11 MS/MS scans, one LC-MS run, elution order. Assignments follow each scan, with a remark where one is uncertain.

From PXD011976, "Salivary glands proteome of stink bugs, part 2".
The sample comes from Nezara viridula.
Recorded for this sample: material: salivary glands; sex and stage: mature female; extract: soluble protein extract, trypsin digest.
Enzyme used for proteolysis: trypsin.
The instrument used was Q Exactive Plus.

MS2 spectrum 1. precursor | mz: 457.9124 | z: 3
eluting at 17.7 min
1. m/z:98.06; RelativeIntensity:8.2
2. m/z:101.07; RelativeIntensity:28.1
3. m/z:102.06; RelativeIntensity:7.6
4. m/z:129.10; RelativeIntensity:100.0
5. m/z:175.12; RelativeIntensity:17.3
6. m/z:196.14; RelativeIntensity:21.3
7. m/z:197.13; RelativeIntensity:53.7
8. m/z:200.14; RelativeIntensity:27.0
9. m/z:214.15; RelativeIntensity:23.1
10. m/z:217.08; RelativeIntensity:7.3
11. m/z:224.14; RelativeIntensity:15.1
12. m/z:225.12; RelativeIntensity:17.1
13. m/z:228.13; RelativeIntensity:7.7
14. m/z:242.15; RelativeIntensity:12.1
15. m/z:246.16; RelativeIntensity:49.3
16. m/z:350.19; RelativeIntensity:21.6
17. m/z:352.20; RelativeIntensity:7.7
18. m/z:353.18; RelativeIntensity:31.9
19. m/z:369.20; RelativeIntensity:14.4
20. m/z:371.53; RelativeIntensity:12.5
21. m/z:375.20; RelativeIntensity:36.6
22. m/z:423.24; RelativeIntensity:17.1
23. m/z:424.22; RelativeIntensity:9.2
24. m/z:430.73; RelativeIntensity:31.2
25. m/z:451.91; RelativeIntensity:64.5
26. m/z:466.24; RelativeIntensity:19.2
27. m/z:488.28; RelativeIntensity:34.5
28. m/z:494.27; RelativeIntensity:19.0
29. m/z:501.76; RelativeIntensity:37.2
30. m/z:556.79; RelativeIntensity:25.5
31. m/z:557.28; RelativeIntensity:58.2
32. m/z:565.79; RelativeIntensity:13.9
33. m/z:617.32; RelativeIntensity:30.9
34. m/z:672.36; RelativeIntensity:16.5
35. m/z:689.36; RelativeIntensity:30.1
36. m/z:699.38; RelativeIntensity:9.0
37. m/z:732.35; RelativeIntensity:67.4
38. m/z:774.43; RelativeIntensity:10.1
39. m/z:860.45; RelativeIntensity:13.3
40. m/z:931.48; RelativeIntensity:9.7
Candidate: QLQAAKDELEAR (very strong, 99%)
Modified residues: none
Molecular formula: C57H98N18O21
Matched intensity: 71%
Bonds covered: 10 of 11
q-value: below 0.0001
Labelled peaks:
y(1): 175.12
y(2): 246.16
y(3): 375.20
y(4): 488.28
y(5): 617.32
y(6): 732.35
y(7): 860.45
y(7)²⁺: 430.73
y(8): 931.48
y(8)²⁺: 466.24
y(9)²⁺: 501.76
y(10)²⁺: 565.79
b(2): 242.15
y(10)-H2O²⁺: 556.79
y(10)-NH3²⁺: 557.28
b(2)-H2O: 224.14
b(2)-NH3: 225.12
b(3)-H2O: 352.20
b(3)-NH3: 353.18
b(4)-H2O: 423.24
b(4)-NH3: 424.22
b(5)-H2O: 494.27
b(7)-H2O²⁺: 369.20
a(1): 101.07
a(2): 214.15
parent-H2O³⁺: 451.91
internal-AK: 200.14
E immonium: 102.06

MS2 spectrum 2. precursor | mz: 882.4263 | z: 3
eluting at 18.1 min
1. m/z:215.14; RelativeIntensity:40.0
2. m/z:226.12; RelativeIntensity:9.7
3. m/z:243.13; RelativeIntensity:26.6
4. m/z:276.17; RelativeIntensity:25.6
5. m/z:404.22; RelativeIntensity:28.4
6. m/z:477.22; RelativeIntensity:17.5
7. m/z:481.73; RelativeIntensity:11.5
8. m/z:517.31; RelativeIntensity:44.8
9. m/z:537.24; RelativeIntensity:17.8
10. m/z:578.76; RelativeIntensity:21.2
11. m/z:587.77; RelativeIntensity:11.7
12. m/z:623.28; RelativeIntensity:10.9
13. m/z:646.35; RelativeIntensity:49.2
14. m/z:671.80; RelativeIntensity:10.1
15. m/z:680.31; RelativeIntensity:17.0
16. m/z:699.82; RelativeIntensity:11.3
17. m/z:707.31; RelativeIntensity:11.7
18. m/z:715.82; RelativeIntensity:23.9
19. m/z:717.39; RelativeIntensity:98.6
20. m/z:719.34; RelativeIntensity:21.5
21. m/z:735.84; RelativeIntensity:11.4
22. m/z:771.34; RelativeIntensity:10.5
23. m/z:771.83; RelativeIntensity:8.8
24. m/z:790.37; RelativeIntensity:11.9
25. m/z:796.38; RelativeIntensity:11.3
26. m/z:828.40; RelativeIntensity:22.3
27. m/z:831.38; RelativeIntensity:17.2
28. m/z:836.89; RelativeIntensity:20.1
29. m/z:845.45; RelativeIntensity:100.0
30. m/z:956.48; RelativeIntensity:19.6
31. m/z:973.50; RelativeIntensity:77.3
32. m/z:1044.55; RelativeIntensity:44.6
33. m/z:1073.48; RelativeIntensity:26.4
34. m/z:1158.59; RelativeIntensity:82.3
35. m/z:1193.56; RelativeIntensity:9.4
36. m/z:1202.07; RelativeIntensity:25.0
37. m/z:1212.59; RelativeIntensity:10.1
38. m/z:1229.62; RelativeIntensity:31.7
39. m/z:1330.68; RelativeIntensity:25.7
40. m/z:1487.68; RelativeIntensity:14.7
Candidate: LEPQNHPAADNQTANAQQAELQTR (very strong, 99%)
Modified residues: none
Molecular formula: C108H173N37O41
Matched intensity: 78%
Bonds covered: 13 of 23
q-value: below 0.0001
Labelled peaks:
y(2): 276.17
y(3): 404.22
y(4): 517.31
y(5): 646.35
y(6): 717.39
y(7): 845.45
y(8): 973.50
y(9): 1044.55
y(10): 1158.59
y(11): 1229.62
y(12): 1330.68
y(22)²⁺: 1202.07
b(2): 243.13
b(6): 719.34
b(14): 1487.68
b(16)²⁺: 836.89
y(8)-NH3: 956.48
y(11)-NH3: 1212.59
y(22)-NH3²⁺: 1193.56
b(13)-H2O²⁺: 699.82
b(14)-NH3²⁺: 735.84
a(2): 215.14
internal-PQ: 226.12
internal-PQNH: 477.22

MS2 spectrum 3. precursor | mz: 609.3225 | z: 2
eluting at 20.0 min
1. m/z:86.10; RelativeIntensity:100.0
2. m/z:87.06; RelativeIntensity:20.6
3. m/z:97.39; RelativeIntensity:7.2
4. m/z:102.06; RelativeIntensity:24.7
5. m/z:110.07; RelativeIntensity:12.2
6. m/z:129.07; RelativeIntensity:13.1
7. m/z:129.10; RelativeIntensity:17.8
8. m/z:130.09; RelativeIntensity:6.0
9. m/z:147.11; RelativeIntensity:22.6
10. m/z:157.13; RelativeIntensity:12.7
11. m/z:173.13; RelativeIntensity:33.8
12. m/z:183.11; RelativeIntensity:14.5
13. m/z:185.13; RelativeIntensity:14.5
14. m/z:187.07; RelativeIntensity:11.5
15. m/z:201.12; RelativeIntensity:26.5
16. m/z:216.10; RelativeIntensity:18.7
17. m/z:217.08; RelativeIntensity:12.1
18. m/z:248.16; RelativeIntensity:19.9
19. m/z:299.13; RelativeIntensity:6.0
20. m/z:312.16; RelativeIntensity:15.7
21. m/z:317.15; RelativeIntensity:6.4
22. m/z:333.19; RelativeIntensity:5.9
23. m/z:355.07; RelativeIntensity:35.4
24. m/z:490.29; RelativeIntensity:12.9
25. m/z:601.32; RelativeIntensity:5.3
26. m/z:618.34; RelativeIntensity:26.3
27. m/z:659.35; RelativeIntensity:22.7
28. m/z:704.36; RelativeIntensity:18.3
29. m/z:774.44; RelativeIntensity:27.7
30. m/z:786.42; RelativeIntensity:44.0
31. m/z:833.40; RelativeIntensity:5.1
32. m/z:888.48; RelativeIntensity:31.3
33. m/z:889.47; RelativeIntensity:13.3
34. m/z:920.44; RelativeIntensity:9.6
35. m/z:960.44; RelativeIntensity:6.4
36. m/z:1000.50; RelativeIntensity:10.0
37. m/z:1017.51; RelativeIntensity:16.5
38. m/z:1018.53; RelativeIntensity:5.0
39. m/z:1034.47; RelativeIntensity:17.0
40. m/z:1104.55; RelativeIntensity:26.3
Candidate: LSENGVQEITK (very strong, 99%)
Modified residues: none
Molecular formula: C51H88N14O20
Matched intensity: 62%
Bonds covered: 8 of 10
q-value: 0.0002
Labelled peaks:
y(1): 147.11
y(2): 248.16
y(4): 490.29
y(5): 618.34
y(7): 774.44
y(8): 888.48
y(9): 1017.51
y(10): 1104.55
b(2): 201.12
y(1)-H2O: 129.10
y(1)-NH3: 130.09
y(5)-NH3: 601.32
y(9)-NH3: 1000.50
b(2)-H2O: 183.11
b(3)-H2O: 312.16
a(2): 173.13
internal-SE: 217.08
L/I immonium: 86.10
N immonium: 87.06
E immonium: 102.06

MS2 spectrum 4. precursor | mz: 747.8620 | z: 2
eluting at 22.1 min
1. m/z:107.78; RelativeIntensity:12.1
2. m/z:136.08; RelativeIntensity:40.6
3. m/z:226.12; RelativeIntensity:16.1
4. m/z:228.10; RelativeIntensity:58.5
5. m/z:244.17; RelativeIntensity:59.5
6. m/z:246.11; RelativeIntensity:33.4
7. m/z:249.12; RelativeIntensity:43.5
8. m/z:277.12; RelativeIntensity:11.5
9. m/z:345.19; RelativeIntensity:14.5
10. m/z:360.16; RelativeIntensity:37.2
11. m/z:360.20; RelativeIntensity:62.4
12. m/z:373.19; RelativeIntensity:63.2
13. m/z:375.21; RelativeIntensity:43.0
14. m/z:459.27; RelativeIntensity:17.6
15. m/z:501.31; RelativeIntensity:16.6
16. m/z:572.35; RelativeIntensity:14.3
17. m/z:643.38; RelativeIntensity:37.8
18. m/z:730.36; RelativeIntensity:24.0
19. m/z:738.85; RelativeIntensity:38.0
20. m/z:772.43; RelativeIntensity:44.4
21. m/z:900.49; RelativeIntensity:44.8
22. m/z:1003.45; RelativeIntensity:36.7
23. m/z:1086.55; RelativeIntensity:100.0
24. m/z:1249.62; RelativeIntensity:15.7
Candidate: SSAYGEQEALVGQR (very strong, 99%)
Modified residues: none
Molecular formula: C62H99N19O24
Matched intensity: 57%
Bonds covered: 8 of 13
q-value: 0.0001
Labelled peaks:
y(3): 360.20
y(4): 459.27
y(5): 572.35
y(6): 643.38
y(7): 772.43
y(8): 900.49
y(10): 1086.55
y(11): 1249.62
b(3): 246.11
b(3)-H2O: 228.10
parent-H2O²⁺: 738.85
Y immonium: 136.08

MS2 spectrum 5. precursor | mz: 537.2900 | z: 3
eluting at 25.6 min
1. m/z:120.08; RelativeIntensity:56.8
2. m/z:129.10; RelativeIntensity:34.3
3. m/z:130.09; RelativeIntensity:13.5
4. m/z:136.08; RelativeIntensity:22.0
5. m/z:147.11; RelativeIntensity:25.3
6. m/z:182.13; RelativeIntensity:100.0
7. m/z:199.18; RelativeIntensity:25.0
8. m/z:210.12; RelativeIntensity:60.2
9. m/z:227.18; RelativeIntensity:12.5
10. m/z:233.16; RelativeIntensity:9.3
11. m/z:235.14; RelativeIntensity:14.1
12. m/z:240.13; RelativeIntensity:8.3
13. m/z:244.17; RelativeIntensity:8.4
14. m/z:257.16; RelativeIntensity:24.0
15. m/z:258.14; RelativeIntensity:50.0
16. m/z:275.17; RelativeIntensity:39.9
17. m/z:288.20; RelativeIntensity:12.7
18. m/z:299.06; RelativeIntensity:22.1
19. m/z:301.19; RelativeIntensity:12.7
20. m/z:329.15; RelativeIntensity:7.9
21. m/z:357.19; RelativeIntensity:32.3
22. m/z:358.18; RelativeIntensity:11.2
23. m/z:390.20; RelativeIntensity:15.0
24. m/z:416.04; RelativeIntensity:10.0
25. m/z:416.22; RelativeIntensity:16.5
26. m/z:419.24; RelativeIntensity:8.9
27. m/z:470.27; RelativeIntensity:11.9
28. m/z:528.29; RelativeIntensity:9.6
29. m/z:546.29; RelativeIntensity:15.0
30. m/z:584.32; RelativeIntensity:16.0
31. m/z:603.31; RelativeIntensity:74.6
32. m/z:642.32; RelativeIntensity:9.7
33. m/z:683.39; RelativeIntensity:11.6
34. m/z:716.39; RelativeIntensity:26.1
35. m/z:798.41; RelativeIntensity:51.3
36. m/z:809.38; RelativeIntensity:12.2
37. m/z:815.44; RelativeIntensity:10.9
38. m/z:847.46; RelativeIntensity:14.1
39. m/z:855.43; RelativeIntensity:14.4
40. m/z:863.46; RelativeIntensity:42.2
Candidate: ILEVNSVNVEGATHK (strong, 90%)
Modified residues: none
Molecular formula: C69H116N20O24
Matched intensity: 14%
Bonds covered: 4 of 14
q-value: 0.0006
Labelled peaks:
y(1): 147.11
y(6): 642.32
y(8): 855.43
b(2): 227.18
y(1)-H2O: 129.10
y(1)-NH3: 130.09
a(2): 199.18

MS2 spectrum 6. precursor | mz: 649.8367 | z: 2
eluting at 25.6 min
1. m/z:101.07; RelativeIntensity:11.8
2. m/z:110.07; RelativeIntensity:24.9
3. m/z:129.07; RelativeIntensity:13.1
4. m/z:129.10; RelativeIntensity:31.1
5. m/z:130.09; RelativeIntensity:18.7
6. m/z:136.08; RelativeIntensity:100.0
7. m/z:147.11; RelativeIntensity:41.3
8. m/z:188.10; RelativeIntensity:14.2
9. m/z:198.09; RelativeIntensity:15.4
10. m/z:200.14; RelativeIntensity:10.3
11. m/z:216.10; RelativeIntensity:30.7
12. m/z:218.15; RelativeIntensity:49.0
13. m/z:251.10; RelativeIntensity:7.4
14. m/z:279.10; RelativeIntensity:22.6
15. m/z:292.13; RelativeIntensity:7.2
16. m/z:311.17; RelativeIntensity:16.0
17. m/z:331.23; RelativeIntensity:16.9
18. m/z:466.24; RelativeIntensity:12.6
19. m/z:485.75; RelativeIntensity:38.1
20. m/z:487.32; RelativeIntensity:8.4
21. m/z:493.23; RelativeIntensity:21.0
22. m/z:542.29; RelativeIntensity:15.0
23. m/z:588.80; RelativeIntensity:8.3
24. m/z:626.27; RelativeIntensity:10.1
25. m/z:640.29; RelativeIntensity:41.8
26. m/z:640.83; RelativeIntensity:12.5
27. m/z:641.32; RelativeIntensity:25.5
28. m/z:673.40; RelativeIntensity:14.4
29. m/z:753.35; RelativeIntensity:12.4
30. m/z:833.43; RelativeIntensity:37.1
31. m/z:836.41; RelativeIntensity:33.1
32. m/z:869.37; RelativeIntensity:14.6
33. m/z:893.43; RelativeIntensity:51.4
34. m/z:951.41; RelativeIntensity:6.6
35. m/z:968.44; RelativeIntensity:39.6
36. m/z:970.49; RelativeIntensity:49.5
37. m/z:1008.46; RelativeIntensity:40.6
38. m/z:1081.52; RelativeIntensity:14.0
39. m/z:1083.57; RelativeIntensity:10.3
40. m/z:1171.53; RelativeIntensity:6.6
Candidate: NTIHC(+57.02)WGVIAK (very strong, 99%)
Modified residues: carbamidomethylation on C5
Molecular formula: C58H91N17O15S
Matched intensity: 60%
Bonds covered: 9 of 10
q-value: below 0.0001
Labelled peaks:
y(1): 147.11
y(2): 218.15
y(3): 331.23
y(5): 487.32
y(6): 673.40
y(7): 833.43
y(8): 970.49
y(8)²⁺: 485.75
y(9): 1083.57
y(9)²⁺: 542.29
b(2): 216.10
b(4): 466.24
b(5): 626.27
b(7): 869.37
b(8): 968.44
b(9): 1081.52
y(1)-H2O: 129.10
y(1)-NH3: 130.09
y(2)-H2O: 200.14
b(2)-H2O: 198.09
b(3)-H2O: 311.17
b(8)-NH3: 951.41
a(2): 188.10
parent-H2O²⁺: 640.83
parent-NH3²⁺: 641.32
H immonium: 110.07

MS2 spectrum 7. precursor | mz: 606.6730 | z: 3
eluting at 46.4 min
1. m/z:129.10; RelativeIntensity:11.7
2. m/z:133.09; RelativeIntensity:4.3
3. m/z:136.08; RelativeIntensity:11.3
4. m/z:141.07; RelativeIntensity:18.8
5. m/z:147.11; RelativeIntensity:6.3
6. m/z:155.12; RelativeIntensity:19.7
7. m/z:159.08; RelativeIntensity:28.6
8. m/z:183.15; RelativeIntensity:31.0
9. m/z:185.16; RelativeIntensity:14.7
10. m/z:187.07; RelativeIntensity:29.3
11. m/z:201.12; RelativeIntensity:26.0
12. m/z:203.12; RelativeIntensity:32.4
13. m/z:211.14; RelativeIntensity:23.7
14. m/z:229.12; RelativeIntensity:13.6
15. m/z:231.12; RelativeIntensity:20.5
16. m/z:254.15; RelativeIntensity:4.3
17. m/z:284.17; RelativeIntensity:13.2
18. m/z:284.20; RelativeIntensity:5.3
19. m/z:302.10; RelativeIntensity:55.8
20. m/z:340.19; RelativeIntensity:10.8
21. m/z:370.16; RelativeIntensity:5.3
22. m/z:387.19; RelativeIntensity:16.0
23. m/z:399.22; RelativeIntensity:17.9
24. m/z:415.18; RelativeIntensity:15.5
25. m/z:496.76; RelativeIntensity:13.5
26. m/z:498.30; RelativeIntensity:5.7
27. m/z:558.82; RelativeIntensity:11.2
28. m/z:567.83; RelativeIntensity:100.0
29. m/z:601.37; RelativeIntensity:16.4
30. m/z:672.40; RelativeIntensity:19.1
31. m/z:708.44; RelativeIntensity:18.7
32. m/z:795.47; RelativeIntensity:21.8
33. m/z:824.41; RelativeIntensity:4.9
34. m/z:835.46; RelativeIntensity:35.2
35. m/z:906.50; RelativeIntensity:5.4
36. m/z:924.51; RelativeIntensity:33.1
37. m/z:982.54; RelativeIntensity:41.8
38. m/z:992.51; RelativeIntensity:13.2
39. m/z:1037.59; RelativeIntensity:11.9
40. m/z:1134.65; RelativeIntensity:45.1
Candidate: GEDILGVPLESPITIHK (very strong, 99%)
Modified residues: none
Molecular formula: C82H136N20O26
Matched intensity: 67%
Bonds covered: 11 of 16
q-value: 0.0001
Labelled peaks:
y(1): 147.11
y(2): 284.17
y(4): 498.30
y(6): 708.44
y(7): 795.47
y(8): 924.51
y(9): 1037.59
y(10): 1134.65
y(10)²⁺: 567.83
b(2): 187.07
b(3): 302.10
b(4): 415.18
y(1)-H2O: 129.10
y(8)-H2O: 906.50
y(10)-H2O²⁺: 558.82
a(2): 159.08
a(4): 387.19
internal-PL-CO: 183.15
internal-DI-CO: 201.12
internal-PL: 211.14
internal-DI: 229.12
internal-GVP: 254.15
internal-ILG: 284.20
internal-PLE: 340.19
internal-DILG: 399.22

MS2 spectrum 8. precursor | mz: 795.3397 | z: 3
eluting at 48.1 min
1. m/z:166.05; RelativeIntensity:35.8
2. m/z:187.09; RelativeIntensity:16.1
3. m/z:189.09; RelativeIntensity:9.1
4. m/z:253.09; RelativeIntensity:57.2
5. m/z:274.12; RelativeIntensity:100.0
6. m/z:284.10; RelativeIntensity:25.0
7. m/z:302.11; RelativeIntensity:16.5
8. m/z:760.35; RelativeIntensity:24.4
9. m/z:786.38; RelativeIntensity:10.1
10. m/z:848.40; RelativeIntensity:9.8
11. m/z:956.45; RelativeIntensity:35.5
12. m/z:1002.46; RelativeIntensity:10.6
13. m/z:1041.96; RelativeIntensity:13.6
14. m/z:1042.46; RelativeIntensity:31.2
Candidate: DWGDDTPHLDVLKDYMTESM(+15.99) (weak, 60%)
Labelled peaks:
y(1): 166.05
y(2): 253.09
y(18)²⁺: 1041.96
b(2): 302.11
y(2)-CH4SO: 189.09
b(2)-H2O: 284.10
a(2): 274.12
y(18)²⁺ 13C: 1042.46

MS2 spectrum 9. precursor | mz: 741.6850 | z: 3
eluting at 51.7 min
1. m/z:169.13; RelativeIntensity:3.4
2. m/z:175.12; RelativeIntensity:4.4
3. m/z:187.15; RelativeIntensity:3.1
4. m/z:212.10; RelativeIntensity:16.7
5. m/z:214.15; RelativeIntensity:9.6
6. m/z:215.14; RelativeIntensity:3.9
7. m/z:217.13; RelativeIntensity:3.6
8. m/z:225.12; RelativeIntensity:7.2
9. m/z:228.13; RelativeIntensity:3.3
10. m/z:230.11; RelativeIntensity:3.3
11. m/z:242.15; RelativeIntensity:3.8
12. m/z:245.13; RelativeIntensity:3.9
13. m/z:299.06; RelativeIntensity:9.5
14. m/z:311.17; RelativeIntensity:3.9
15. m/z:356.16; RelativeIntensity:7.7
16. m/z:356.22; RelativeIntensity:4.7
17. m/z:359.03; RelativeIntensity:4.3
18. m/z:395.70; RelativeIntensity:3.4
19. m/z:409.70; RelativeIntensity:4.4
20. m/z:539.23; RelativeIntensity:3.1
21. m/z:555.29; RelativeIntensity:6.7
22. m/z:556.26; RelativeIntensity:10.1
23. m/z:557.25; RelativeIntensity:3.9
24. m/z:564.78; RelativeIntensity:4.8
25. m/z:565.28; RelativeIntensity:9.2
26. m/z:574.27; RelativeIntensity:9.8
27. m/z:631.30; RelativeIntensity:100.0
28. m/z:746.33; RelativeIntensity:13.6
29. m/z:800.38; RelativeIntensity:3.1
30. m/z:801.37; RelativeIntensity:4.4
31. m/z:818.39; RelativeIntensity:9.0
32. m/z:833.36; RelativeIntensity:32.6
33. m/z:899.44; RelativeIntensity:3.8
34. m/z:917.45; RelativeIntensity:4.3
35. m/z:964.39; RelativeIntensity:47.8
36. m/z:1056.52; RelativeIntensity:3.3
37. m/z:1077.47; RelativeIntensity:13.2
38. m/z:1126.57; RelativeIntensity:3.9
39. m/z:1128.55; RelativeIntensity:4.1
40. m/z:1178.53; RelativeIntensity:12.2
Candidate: QIMSNPFVQTLMSDPNNMR (very strong, 99%)
Modified residues: none
Molecular formula: C93H151N27O30S3
Matched intensity: 83%
Bonds covered: 11 of 18
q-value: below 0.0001
Labelled peaks:
y(1): 175.12
y(5): 631.30
y(6): 746.33
y(7): 833.36
y(8): 964.39
y(9): 1077.47
y(10): 1178.53
b(2): 242.15
b(5): 574.27
b(7): 818.39
b(8): 917.45
b(2)-NH3: 225.12
b(3)-NH3: 356.16
b(5)-H2O: 556.26
b(7)-H2O: 800.38
b(7)-NH3: 801.37
b(8)-H2O: 899.44
b(10)-H2O: 1128.55
a(2): 214.15
internal-TL-CO: 187.15
internal-NP: 212.10
internal-TL: 215.14
internal-PF-CO: 217.13
internal-VQ: 228.13
internal-QT: 230.11
internal-PF: 245.13

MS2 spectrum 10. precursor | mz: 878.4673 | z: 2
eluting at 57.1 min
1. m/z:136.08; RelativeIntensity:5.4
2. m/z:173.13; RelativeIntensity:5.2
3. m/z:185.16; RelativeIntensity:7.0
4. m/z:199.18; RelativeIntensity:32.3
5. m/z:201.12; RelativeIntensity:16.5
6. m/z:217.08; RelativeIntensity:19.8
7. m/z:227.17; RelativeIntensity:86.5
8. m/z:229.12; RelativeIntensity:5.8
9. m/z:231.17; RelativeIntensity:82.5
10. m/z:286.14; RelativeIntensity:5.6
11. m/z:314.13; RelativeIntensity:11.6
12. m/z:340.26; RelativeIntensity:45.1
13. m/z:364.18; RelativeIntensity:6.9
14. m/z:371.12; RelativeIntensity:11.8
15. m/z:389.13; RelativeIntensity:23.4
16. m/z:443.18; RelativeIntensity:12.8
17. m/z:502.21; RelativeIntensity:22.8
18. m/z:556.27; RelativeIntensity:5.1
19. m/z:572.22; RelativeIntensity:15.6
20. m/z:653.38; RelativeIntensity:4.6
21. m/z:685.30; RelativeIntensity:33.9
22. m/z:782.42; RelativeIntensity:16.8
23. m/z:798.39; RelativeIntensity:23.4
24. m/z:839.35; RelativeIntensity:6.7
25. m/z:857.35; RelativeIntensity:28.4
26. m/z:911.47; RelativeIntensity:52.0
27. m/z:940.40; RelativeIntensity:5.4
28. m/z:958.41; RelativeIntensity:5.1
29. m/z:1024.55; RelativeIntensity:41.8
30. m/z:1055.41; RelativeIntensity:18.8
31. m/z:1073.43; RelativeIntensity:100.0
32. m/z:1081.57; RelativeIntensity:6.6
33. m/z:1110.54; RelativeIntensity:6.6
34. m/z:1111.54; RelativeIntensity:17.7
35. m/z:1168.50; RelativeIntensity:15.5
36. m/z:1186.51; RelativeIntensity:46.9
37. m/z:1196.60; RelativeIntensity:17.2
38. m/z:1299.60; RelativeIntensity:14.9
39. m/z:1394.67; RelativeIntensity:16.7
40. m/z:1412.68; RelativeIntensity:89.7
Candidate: IILPTDEELGDTDIVI (very strong, 99%)
Modified residues: none
Molecular formula: C78H130N16O29
Matched intensity: 64%
Bonds covered: 10 of 15
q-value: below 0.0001
Labelled peaks:
y(2): 231.17
b(2): 227.17
b(3): 340.26
b(6): 653.38
b(7): 782.42
b(8): 911.47
b(9): 1024.55
b(10): 1081.57
b(11): 1196.60
b(13): 1412.68
b(13)-H2O: 1394.67
a(2): 199.18
internal-DI-CO: 201.12
internal-TD: 217.08
internal-DI: 229.12
internal-LGD: 286.14
internal-PTD: 314.13
internal-GDTD: 389.13
internal-PTDE: 443.18
internal-PTDEE: 572.22
internal-PTDEEL: 685.30

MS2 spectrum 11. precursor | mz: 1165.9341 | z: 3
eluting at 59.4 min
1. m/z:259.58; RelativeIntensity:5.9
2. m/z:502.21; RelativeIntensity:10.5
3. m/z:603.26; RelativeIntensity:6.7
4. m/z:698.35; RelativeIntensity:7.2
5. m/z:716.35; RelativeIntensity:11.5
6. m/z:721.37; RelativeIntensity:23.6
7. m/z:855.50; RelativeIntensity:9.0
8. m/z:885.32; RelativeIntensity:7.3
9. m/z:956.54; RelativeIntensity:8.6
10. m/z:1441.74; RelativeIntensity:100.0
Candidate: DDTGLITPSEGLITPSGITSVPAGMETPDIIELR (weak, 60%)
Labelled peaks:
y(7): 855.50
y(8): 956.54
y(13): 1441.74
y(13)²⁺: 721.37
b(5): 502.21
b(7): 716.35